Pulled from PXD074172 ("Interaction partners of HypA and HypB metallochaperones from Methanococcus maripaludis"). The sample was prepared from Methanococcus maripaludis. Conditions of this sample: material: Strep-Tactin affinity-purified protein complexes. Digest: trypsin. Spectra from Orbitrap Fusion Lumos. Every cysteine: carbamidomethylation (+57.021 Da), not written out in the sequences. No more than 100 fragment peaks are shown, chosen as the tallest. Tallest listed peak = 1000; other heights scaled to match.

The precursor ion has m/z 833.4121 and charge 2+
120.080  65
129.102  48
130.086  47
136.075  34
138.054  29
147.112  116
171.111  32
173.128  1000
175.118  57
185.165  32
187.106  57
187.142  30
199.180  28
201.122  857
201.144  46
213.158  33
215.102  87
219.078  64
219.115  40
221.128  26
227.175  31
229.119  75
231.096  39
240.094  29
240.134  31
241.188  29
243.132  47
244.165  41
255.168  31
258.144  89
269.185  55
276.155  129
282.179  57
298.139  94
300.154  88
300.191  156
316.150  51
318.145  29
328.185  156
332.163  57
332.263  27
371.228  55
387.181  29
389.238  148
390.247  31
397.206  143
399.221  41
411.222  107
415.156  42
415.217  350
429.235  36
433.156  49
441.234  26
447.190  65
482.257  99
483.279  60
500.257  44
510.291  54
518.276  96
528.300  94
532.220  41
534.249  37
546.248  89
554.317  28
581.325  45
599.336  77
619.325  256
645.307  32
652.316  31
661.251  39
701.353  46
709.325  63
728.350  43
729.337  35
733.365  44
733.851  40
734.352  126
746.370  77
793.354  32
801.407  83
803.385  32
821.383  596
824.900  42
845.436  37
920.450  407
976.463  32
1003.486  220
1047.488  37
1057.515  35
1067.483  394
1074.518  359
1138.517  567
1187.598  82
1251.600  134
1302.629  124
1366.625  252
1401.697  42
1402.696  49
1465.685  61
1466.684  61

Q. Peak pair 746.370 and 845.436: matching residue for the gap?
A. A residue mass of 99.068, that of valine (V), matches the observed gap of 99.066.

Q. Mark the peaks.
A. y1-H2O at 129.102, y1-NH3 at 130.086, y1 at 147.112, a2 at 173.128, int LV-CO at 185.165, int VS at 187.106, b2 at 201.122, int LV at 213.158, int VD at 215.102, int AM[+15.9949] at 219.078, int TE at 231.096, int EL at 243.132, y2-H2O at 258.144, y2 at 276.155, b3-H2O at 282.179, int DLA at 300.154, b3 at 300.191, int AM[+15.9949]V at 318.145, int LVD at 328.185, int LAM[+15.9949] at 332.163, y3-H2O at 371.228, y3 at 389.238, b4-H2O at 397.206, int VDLA at 399.221, b4 at 415.217, int SDTE at 433.156, int DLAM[+15.9949] at 447.190, b5-H2O at 510.291, y4 at 518.276, b5 at 528.300, y9++ at 534.249, b6-H2O at 581.325, b6 at 599.336, y5 at 619.325, y13-CH4SO++ at 701.353, b7-H2O at 728.350, y13++ at 733.365, y6 at 734.352, b7 at 746.370, prec-CH4SO++ at 801.407, y7-H2O at 803.385, y7 at 821.383, prec-NH3++ at 824.900, b8 at 845.436, y8 at 920.450, y9-CH4SO at 1003.486, b10 at 1047.488, y9 at 1067.483, y10-CH4SO at 1074.518, y10 at 1138.517, y11 at 1251.600, y12-CH4SO at 1302.629, y12 at 1366.625, y13-CH4SO at 1401.697, y13-CH4SO 13C at 1402.696, y13 at 1465.685, y13 13C at 1466.684

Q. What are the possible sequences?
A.
1. SLVDLAM[+15.9949]VSDTELEK, probability 99%

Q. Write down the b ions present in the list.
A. b2, b3, b4, b5, b6, b7, b8 and b10.

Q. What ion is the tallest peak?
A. m/z 173.128 is a2: the first 2 residues (SL), charge 1+, minus CO.

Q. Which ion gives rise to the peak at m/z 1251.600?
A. m/z 1251.600, ion y11, the last 11 residues (LAMVSDTELEK), charge 1+.